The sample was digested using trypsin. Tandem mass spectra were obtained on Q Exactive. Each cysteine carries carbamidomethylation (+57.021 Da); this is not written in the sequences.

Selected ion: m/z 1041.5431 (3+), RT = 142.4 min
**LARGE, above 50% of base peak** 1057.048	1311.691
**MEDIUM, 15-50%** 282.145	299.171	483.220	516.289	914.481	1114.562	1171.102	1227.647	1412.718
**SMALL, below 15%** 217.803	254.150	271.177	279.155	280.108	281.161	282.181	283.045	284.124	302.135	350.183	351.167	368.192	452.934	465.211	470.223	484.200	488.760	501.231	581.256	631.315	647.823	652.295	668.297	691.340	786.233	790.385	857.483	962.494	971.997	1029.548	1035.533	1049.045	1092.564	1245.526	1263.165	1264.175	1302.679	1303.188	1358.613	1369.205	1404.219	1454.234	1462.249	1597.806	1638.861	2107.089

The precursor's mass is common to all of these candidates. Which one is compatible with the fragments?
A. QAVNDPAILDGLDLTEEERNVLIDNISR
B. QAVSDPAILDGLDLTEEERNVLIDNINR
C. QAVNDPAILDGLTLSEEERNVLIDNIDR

(B)
Count the b and y ions that match: 3 for A, 16 for B and 3 for C.

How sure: probable, 90%
Ions assigned: 1311.691 -> y23^2+; 1057.048 -> y18^2+; 1171.102 -> y20^2+; 483.220 -> b5-H2O; 516.289 -> y4; 299.171 -> b3; 914.481 -> y15^2+; 282.145 -> b3-NH3; 1412.718 -> y25^2+; 1114.562 -> y19^2+; 1227.647 -> y21^2+; 1035.533 -> precursor-H2O^3+; 284.124 -> int DPA; 1303.188 -> y23-NH3^2+; 282.181 -> int PAI; 281.161 -> b3-H2O; 1369.205 -> y24^2+; 1462.249 -> y26^2+; 652.295 -> b7-NH3; 857.483 -> y7; 368.192 -> b4-H2O; 501.231 -> b5; 631.315 -> y5; 1263.165 -> y22^2+; 1404.219 -> y25-NH3^2+; 302.135 -> int VSD; 1302.679 -> y23-H2O^2+; 971.997 -> y16^2+; 484.200 -> b5-NH3; 581.256 -> b6-NH3; 271.177 -> a3